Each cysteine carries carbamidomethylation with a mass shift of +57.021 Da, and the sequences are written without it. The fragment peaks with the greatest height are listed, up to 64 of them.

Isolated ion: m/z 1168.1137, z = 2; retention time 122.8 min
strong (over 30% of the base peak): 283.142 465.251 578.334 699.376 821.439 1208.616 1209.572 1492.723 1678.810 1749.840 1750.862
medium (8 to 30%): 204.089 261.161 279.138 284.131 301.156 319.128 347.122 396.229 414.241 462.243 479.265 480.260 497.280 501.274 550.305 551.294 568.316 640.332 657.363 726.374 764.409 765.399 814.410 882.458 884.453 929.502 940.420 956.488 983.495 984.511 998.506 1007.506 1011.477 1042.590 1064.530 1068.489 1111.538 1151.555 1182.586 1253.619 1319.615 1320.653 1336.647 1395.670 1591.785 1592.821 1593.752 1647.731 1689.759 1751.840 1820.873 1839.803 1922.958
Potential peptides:
1. EK[+43.0058]LTAASVGVQGSGWGWLGFNK, strong
Formula: C106H159N29O31
Error: +15.9 ppm
Organism: Homo sapiens
Observed mass: 2334.213 Da
Assigned peaks:
261.161	y2
283.142	b2-H2O
301.156	b2
396.229	b3-H2O
414.241	b3
465.251	y4
497.280	b4-H2O
568.316	b5-H2O
578.334	y5
640.332	b6-NH3
657.363	b6
726.374	b7-H2O
764.409	y6
821.439	y7
882.458	b9-H2O
1007.506	y8
1064.530	y9
1151.555	y10
1319.615	y12-NH3
1336.647	y12
1492.723	y14
1591.785	y15
1678.810	y16
1749.840	y17
1820.873	y18

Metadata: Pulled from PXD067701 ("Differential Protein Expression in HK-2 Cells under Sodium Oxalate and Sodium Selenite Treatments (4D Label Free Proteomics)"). Organism of origin: Homo sapiens. The sample: strain: HK-2; material: cells; treatment: sodium oxalate. The proteins had been digested by trypsin. Acquisition details: instrument Q Exactive, fragmentation HCD.